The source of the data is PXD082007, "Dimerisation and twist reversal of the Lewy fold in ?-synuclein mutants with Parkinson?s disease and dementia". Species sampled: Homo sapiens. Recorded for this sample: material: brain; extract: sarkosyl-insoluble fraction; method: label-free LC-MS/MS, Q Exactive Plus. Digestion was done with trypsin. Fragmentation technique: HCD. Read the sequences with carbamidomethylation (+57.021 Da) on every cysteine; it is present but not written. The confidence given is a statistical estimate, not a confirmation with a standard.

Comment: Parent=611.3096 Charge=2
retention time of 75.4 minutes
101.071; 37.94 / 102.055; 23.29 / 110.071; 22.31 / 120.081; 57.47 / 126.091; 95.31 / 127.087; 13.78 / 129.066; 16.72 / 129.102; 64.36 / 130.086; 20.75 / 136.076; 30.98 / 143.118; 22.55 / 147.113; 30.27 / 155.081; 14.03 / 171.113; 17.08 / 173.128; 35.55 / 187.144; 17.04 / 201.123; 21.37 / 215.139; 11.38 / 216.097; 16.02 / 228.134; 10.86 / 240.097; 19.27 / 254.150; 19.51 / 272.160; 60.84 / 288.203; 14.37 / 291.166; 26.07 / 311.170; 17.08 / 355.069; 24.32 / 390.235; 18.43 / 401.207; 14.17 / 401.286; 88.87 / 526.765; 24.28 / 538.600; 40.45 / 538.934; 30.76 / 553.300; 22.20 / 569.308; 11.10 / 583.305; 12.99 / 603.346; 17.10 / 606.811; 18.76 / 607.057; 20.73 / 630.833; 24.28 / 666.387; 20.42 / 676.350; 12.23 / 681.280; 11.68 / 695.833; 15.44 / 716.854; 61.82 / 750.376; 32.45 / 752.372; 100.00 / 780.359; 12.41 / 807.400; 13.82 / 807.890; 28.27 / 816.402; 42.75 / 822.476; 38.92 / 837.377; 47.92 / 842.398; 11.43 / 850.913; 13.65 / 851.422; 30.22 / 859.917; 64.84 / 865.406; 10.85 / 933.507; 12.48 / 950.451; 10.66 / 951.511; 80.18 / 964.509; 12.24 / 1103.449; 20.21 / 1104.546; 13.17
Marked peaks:
y1 +K	147.113
y3 +GS	291.166
y6 +ETC	681.280
y7 +V	780.359
y8 +G	837.377
y9 +L	950.451
b2 +GL	171.113
b3 +T	272.160
y1-H2O	129.102
y1-NH3	130.086
b3-H2O	254.150
a2	143.118
imm(E)	102.055
Putative IDs:
#1 GLTLGVETCGSK, probability 99%
Mods: only the fixed ones
Molecular formula: C50H88N14O19S
Calculated monoisotopic mass: 1220.6071 Da
Precursor mass error: -2.0 ppm
Explained intensity: 20%
From protein: Mitochondrial nucleoid-associated protein 1 (MTNAP1, Q9BSJ5)
Residues: 299-310
Protein's organism: Homo sapiens
Measured neutral mass: 1220.605 Da
Residues the ladder does not order: G1-L2, E7-C9, G10-S11